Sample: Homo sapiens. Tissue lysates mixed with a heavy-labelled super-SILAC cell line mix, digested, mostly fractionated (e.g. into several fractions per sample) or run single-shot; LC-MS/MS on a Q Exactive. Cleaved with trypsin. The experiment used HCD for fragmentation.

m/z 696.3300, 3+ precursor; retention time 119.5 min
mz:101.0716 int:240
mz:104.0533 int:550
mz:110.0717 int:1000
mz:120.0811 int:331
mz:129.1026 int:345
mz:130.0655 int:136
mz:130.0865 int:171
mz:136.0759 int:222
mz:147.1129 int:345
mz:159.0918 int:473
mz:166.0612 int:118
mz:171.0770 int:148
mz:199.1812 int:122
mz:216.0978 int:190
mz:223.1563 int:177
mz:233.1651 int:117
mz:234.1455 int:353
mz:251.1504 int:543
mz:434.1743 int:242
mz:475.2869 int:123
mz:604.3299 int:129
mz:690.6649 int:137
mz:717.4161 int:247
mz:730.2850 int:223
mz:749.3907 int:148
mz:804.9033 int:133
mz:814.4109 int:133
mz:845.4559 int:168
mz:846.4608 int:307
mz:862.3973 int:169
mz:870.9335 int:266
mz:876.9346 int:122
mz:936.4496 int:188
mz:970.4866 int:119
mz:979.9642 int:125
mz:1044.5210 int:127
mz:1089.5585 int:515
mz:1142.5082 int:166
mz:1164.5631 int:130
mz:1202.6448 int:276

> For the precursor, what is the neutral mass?
Multiplying (m/z − 1.00728) by 3 gives a neutral mass of 2085.968 Da.

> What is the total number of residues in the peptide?
18 residues.

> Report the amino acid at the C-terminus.
Lysine (K)

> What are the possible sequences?
QSMNESAHLGWELEQLSK (prob. 90%)

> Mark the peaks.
{"y1": 147.11, "y2": 234.15, "y4": 475.29, "y5": 604.33, "y6": 717.42, "y7": 846.46, "y9": 1089.56, "y10": 1202.64, "y13²⁺": 749.39, "y15²⁺": 870.93, "y16²⁺": 936.45, "y17²⁺": 979.96, "b2": 216.10, "y1-H2O": 129.10, "y1-NH3": 130.09, "y14-H2O²⁺": 804.90, "b7-H2O": 730.29, "b8-H2O²⁺": 434.17, "a1": 101.07, "parent-NH3³⁺": 690.66, "internal HL-CO": 223.16, "internal HL": 251.15, "immonium M": 104.05, "immonium H": 110.07, "immonium W": 159.09}